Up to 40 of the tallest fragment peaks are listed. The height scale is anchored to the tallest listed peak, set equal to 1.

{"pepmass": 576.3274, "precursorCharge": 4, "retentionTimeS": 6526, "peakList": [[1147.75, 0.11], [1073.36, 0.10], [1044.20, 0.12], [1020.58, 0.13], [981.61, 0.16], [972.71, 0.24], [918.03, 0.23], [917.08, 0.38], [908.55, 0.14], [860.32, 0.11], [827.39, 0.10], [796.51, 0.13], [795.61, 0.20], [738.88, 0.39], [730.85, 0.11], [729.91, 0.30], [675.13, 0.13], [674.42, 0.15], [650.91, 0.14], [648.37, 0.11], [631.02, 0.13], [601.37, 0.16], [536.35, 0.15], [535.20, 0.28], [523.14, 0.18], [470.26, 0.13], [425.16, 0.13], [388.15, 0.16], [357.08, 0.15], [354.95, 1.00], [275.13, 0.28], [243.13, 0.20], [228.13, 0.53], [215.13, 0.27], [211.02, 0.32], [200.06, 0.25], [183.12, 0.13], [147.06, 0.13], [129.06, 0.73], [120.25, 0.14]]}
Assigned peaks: y1-18 129.06 | b2 228.13 | y12(2+) 738.88 | y15(2+) 917.08 | b2-17 211.02 | y12-18(2+) 729.91 | y2 275.13 | y4 535.20 | a2 200.06 | y13(2+) 795.61 | y3 388.15 | y16(2+) 981.61 | y11(2+) 674.42 | b4 470.26 | y10(2+) 631.02 | y1 147.06 | y5 648.37 | y14(2+) 860.32 | y9 1147.75
Possible sequences:
* LNLENEIESLKEELIFLKK, 99%
Formula: C105H176N24O33
Matched intensity: 54%
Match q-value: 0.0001

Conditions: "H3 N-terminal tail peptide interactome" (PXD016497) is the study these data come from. The sample was taken from Xenopus laevis. Proteolytic enzyme: trypsin. Tandem mass spectra were obtained on Orbitrap Fusion by means of HCD fragmentation. Low-resolution MS/MS; allow 0.5 m/z on fragment masses.